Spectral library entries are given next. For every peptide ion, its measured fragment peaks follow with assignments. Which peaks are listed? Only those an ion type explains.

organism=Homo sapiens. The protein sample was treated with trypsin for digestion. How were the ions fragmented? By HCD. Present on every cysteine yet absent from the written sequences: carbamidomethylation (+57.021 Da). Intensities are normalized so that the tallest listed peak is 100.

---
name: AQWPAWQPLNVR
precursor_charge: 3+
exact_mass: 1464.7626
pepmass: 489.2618
mz: [141.102,159.092,169.097,175.119,183.077,200.103,258.123,274.186,299.687,315.145,325.187,355.176,371.200,386.183,388.230,466.210,483.236,501.316,540.801,541.255,554.273,581.340,598.367,709.400,726.426,740.347,912.498]
I: [3,57,7,8,13,30,2,2,12,5,6,22,2,12,9,2,10,7,4,2,11,5,100,10,6,4,3]
label: ["PA-CO internal","imm(W)","PA internal","y1","b2-NH3","b2","AW internal","y2","y5++","QW internal","PLN internal","WPA internal","y3-NH3","b3","y3","b4-NH3","b4","y4","y9++","WPAW internal","b5","y5-NH3","y5","y6-NH3","y6","b6","y7"]
Match confidence: 0.99

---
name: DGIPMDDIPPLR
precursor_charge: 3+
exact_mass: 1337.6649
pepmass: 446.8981
mz: [173.057,175.121,201.108,229.102,241.660,258.148,286.143,344.131,362.104,368.233,385.260,459.159,464.306,465.288,482.313,527.280,572.247,595.399,710.421,825.455,956.497]
I: [3,9,15,8,25,5,6,13,3,3,30,69,2,7,100,6,5,16,5,17,10]
label: ["b2","y1","PM-CO internal","PM internal","y4++","a3","b3","PMD internal","MDD internal","y3-NH3","y3","PMDD internal","y4-H2O","y4-NH3","y4","y9++","PMDDI internal","y5","y6","y7","y8"]
Match confidence: 0.99